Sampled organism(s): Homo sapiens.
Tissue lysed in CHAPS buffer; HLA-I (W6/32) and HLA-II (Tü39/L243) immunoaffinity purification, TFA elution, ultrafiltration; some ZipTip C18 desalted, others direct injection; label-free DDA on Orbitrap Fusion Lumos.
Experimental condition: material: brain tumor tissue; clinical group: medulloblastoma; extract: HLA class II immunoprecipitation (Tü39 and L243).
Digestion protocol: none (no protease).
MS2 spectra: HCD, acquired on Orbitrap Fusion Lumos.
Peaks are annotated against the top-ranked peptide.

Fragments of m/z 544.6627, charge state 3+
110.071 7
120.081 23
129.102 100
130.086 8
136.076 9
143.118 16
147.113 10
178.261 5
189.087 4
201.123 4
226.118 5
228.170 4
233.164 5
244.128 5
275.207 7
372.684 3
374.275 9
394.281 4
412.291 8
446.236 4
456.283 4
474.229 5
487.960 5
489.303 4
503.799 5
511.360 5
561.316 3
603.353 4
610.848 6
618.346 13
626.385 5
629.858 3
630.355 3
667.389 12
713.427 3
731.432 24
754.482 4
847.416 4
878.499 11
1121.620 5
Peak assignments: 147.113: y(1), 275.207: y(2), 374.275: y(3), 489.303: y(4), 618.346: y(5), 731.432: y(6), 878.499: y(7), 503.799: y(8)^2+, 1121.620: y(9), 561.316: y(9)^2+, 610.848: y(10)^2+, 667.389: y(11)^2+, 487.960: y(12)^3+, 412.291: b(4), 511.360: b(5), 626.385: b(6), 754.482: b(7), 629.858: b(11)^2+, 129.102: y(1)-H2O, 130.086: y(1)-NH3, 394.281: b(4)-H2O, 143.118: a(2), 228.170: internal VK, 244.128: internal DK, 456.283: internal KLVD, 120.081: imm. F, 630.355: b(11)^2+ M+1
Candidates, best first:
* GLKLVDKFLEDVKK (99%)
Formula: C76H130N18O21
Monoisotopic mass: 1630.9658 Da
Backbone bonds with an ion: 12 of 13
Protein: Alpha-1-antitrypsin (SERPINA1, P01009)
Location: 147-160
Taxon: Homo sapiens
Residues whose order the peaks leave open: G1-L2